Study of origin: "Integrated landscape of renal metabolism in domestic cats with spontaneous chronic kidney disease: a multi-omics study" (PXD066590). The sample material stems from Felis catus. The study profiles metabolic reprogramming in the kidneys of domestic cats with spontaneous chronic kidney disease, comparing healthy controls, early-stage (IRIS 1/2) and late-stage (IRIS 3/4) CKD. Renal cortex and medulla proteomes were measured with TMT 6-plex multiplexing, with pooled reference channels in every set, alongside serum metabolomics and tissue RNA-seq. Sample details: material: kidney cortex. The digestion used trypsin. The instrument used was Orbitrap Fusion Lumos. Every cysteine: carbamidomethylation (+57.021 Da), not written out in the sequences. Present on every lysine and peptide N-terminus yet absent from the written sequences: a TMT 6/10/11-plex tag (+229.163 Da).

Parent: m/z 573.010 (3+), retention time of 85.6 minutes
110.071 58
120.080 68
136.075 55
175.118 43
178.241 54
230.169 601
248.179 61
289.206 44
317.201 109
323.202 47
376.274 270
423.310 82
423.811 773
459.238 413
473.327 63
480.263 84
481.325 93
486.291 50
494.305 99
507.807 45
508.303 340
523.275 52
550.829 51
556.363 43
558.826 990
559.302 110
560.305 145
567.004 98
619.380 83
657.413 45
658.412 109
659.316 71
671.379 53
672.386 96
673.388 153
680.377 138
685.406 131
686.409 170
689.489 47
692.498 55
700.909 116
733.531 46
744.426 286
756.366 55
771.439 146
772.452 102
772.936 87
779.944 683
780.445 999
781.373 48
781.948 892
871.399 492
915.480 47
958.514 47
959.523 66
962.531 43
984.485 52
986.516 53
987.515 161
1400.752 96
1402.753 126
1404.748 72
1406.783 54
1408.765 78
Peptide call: SYFEDLKK
Match confidence: 99%
Mods: only the fixed ones
Cleavages seen: 6 of 7
Organism: Felis catus
Order not shown by the fragments: F3-E4
Peak annotations:
110.071 58 ?
120.080 68 Imm-F
136.075 55 Imm-Y
175.118 43 ?
178.241 54 ?
230.169 601 whole tag
248.179 61 ?
289.206 44 a1
317.201 109 b1
323.202 47 ?
376.274 270 y1
423.310 82 ?
423.811 773 y3²⁺
459.238 413 ?
473.327 63 ?
480.263 84 b2
481.325 93 y4²⁺
486.291 50 ?
494.305 99 ?
507.807 45 ?
508.303 340 ?
523.275 52 ?
550.829 51 ?
556.363 43 ?
558.826 990 ?
559.302 110 ?
560.305 145 ?
567.004 98 prec-H2O³⁺
619.380 83 y6²⁺
657.413 45 ?
658.412 109 ?
659.316 71 ?
671.379 53 b7²⁺
672.386 96 ?
673.388 153 ?
680.377 138 ?
685.406 131 ?
686.409 170 ?
689.489 47 ?
692.498 55 ?
700.909 116 y7²⁺
733.531 46 y2
744.426 286 ?
756.366 55 ?
771.439 146 ?
772.452 102 ?
772.936 87 ?
779.944 683 ?
780.445 999 ?
781.373 48 ?
781.948 892 ?
871.399 492 b5
915.480 47 ?
958.514 47 ?
959.523 66 ?
962.531 43 ?
984.485 52 b6
986.516 53 ?
987.515 161 ?
1400.752 96 ?
1402.753 126 ?
1404.748 72 ?
1406.783 54 ?
1408.765 78 ?